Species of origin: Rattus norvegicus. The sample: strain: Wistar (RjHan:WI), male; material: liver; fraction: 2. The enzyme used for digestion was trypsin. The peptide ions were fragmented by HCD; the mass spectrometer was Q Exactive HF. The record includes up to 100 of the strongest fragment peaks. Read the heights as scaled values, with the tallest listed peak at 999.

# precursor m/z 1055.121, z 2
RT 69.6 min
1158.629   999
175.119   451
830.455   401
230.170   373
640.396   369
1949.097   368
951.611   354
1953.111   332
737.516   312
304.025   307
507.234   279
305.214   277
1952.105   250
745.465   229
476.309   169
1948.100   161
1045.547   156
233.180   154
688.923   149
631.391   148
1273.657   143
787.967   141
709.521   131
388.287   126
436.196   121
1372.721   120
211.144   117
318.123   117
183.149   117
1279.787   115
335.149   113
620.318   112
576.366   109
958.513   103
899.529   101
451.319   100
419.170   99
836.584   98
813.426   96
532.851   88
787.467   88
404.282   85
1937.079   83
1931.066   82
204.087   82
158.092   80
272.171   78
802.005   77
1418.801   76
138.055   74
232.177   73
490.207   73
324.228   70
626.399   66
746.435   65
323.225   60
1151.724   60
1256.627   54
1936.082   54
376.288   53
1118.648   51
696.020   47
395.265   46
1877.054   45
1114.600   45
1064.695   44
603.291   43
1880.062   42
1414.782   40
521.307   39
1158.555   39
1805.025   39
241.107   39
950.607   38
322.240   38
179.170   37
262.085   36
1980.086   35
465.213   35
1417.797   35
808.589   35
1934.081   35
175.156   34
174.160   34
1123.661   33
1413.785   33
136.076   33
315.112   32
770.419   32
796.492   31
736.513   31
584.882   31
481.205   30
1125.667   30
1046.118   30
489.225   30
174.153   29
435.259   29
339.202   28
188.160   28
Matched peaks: 175.119 y1+ +R, 335.149 y2+ +C(+57.02), 436.196 y3+ +T, 507.234 y4+ +A, 620.318 y5+ +I, 830.455 y7+ +PL, 958.513 y8+ +Q, 1045.547 y9+ +S, 1158.629 y10+ +L, 1273.657 y11+ +D, 1372.721 y12+ +V, 737.516 b1+ +(+304.21)-K(+304.21), 836.584 b2+ +V, 951.611 b3+ +D, 1064.695 b4+ +L, 1151.724 b5+ +S, 1279.787 b6+ +Q, 640.396 b6++, 688.923 b7++ +P, 745.465 b8++ +L, 802.005 b9++ +I, 158.092 y1-NH3+, 318.123 y2-NH3+, 419.170 y3-NH3+, 489.225 y4-H2O+, 490.207 y4-NH3+, 603.291 y5-NH3+, 813.426 y7-NH3+, 1256.627 y11-NH3+, 631.391 b6-H2O++, 709.521 a1+, 808.589 a2+, 1046.118 precursor-H2O++, 183.149 internal PL-CO, 211.144 internal PL, 262.085 internal TC(+57.02), 324.228 internal PLI, 339.202 internal QPL, 395.265 internal PLIA, 305.214 intact tag
What it could be:
#1 (+304.21)-K(+304.21)VDLSQPLIATC(+57.02)R (very high)
Calculated monoisotopic mass: 2108.2273 Da | Cleavages seen: 12 of 12 | Precursor neutral mass: 2108.227 Da | Stretches of unproven order: none